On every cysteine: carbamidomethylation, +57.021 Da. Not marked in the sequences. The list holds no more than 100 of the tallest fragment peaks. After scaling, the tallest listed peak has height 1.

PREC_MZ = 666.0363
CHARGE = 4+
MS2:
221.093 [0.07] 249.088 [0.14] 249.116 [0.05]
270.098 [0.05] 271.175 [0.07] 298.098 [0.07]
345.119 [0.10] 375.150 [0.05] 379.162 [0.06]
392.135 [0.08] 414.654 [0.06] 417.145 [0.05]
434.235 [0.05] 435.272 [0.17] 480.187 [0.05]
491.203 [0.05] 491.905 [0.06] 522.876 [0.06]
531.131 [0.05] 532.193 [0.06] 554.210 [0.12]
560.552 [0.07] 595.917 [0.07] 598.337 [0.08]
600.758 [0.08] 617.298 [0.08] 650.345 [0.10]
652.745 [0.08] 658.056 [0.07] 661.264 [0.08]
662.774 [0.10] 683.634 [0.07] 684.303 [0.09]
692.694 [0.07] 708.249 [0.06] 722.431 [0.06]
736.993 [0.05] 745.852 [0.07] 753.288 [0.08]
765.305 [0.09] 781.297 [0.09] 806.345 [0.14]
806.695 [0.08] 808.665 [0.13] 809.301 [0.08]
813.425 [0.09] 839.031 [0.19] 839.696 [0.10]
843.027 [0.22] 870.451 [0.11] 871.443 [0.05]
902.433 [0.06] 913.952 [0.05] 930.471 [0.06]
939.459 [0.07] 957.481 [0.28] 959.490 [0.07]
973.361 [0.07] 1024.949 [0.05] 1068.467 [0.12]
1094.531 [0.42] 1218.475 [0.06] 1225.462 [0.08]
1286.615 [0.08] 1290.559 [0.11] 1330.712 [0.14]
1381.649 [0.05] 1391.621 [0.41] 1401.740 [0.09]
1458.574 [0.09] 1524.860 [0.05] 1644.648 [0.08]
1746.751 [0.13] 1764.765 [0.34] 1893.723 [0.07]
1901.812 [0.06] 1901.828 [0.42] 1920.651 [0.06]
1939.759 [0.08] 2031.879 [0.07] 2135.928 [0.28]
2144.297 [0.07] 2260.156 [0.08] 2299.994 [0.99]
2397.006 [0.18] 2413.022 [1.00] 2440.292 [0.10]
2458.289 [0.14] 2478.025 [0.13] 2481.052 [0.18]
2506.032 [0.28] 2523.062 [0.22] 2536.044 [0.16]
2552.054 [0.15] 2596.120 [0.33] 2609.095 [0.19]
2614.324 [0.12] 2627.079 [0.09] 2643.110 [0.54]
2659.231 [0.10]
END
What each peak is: [(221.093, "a2"), (249.088, "b2"), (271.175, "y2-NH3"), (345.119, "b3-H2O"), (379.162, "internal TNY"), (435.272, "y3"), (598.337, "y4"), (683.634, "y16 3+"), (745.852, "y12 2+"), (813.425, "y6"), (870.451, "y7"), (939.459, "y8-H2O"), (957.481, "y8"), (973.361, "b16-NH3 2+"), (1024.949, "y16 2+"), (1068.467, "y17 2+"), (1094.531, "y9"), (1391.621, "y11"), (1746.751, "y14-H2O"), (1764.765, "y14"), (1901.828, "y15"), (2031.879, "y16-NH3"), (2135.928, "y17"), (2413.022, "y19")]
Leading candidate: M(ox)TNYSFHCNVCHHSGNTYFLR
Confidence in the match: secure
Mods: oxidation on M1
Calculated mass: 2660.1107 Da
Error: +2.0 ppm
Share of listed intensity explained: 35%
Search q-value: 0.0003
Protein match: Set1/Ash2 histone methyltransferase complex subunit ASH2 (Ash2l, Q91X20)
Position in protein: 135-155
Species: Mus musculus
Specificity: one end was not made by the enzyme
Order taken from the database: M1-T2, N3-Y4, C8-N9, C11-H12, N16-T17, F19-R21

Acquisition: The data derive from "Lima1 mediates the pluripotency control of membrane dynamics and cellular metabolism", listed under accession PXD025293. Species of origin: Mus musculus. The sample: treatment: proximity-dependent biotinylation of Lima1 interactors; extract: anti-biotin antibody enrichment of biotinylated peptides. Enzyme: trypsin. Acquisition was done on timsTOF Pro. Peaks come from MaxQuant's processed lists, in which most multiply charged fragments are given as 1+.